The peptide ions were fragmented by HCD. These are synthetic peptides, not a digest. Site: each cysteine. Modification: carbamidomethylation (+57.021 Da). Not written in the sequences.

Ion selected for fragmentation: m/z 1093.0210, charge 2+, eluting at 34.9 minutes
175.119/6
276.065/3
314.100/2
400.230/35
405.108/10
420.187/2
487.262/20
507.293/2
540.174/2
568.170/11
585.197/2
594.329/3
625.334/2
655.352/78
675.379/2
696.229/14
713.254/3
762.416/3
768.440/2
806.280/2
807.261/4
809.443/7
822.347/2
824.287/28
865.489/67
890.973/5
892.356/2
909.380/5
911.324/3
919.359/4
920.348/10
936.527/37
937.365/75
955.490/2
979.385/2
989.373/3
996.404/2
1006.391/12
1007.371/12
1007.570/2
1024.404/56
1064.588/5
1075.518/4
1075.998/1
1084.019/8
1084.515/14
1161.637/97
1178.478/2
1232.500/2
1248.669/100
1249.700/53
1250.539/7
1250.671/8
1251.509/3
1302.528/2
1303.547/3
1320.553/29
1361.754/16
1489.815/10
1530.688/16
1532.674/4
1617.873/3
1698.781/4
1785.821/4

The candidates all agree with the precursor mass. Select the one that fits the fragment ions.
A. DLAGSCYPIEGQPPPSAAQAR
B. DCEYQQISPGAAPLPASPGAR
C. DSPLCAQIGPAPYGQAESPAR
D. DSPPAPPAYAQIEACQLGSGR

B (DCEYQQISPGAAPLPASPGAR). Tally of matched b and y ions: 1 for A, 29 for B, 2 for C and 1 for D.

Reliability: 0.99
Fragment assignments: 175.119 y1, 276.065 b2, 400.230 y4, 405.108 b3, 420.187 int(YQQ), 487.262 y5, 507.293 int(PGAAPL), 540.174 a4, 568.170 b4, 655.352 y7, 696.229 b5, 768.440 y8, 806.280 b6-H2O, 807.261 b6-NH3, 809.443 y17 2+, 824.287 b6, 865.489 y9, 890.973 y18 2+, 909.380 a7, 919.359 b7-H2O, 920.348 b7-NH3, 936.527 y10, 937.365 b7, 955.490 y19 2+, 996.404 a8, 1006.391 b8-H2O, 1007.371 b8-NH3, 1007.570 y11, 1024.404 b8, 1064.588 y12, 1084.019 prec-H2O 2+, 1084.515 prec-NH3 2+, 1161.637 y13, 1178.478 b10, 1232.500 b11-NH3, 1248.669 y14, 1320.553 b12, 1361.754 y15, 1489.815 y16, 1530.688 b14, 1617.873 y17, 1698.781 b16, 1785.821 b17